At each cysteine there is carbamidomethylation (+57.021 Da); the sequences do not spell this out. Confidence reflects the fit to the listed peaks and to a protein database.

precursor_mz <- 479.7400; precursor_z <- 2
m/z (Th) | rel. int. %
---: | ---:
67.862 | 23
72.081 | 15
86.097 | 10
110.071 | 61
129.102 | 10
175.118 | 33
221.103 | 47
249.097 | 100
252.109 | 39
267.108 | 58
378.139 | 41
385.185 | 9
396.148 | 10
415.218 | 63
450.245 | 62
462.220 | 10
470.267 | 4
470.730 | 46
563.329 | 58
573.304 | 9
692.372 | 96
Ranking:
- EHEIFQR (prob. 99%)
Modifications: none
Mass error: -1.4 ppm
Intensity explained: 79%
Backbone bonds with an ion: 5 of 6
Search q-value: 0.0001
Protein match: Chaperone protein DnaJ (dnaJ, Q88DU3)
Species: Pseudomonas putida
Measured neutral mass: 957.465 Da
Order taken from the database: F5-Q6
Assigned peaks:
imm(L/I): 86.097
imm(H): 110.071
y1: 175.118
b2-H2O: 249.097
b2: 267.108
b3-H2O: 378.139
b3: 396.148
y6²⁺: 415.218
y3: 450.245
prec-H2O²⁺: 470.730
y4: 563.329
y5: 692.372

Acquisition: organism=Pseudomonas putida KT2440. The protease here was trypsin. Acquisition was done on LTQ Orbitrap XL.